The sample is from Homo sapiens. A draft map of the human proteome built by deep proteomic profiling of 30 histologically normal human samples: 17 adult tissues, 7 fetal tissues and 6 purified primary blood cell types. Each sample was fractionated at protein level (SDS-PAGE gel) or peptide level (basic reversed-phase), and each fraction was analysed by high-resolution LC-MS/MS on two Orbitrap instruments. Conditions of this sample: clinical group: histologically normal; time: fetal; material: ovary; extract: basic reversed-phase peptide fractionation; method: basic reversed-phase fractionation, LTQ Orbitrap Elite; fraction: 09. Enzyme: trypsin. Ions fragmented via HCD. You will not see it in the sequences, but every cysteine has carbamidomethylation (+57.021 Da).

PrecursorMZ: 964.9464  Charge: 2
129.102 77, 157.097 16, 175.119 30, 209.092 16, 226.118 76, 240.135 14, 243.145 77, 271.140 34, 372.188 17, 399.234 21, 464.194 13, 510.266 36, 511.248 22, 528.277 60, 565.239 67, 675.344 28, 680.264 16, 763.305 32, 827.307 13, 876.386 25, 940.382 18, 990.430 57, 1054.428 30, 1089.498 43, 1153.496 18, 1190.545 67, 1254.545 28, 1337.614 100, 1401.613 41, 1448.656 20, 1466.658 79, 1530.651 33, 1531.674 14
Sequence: GVNKEFTVNIM(ox)DTCER, 99%
PTMs: oxidation on M11
Formula: C79H129N23O29S2
Monoisotopic mass: 1927.8768 Da
Matched intensity: 89%
Backbone bonds with an ion: 13 of 15
From protein: DnaJ homolog subfamily A member 3, mitochondrial (DNAJA3, Q96EY1)
Residues whose order the peaks leave open: G1-V2, C14-E15
What each peak is: a2 at 129.102, b2 at 157.097, y1 at 175.119, a3 at 243.145, b3 at 271.140, internal NKE at 372.188, b4 at 399.234, y3 at 464.194, b5-18 at 510.266, b5-17 at 511.248, b5 at 528.277, y4 at 565.239, b6 at 675.344, y5 at 680.264, y6-64 at 763.305, y6 at 827.307, y7-64 at 876.386, y7 at 940.382, y8-64 at 990.430, y8 at 1054.428, y9-64 at 1089.498, y9 at 1153.496, y10-64 at 1190.545, y10 at 1254.545, y11-64 at 1337.614, y11 at 1401.613, y12-64 at 1466.658, y12 at 1530.651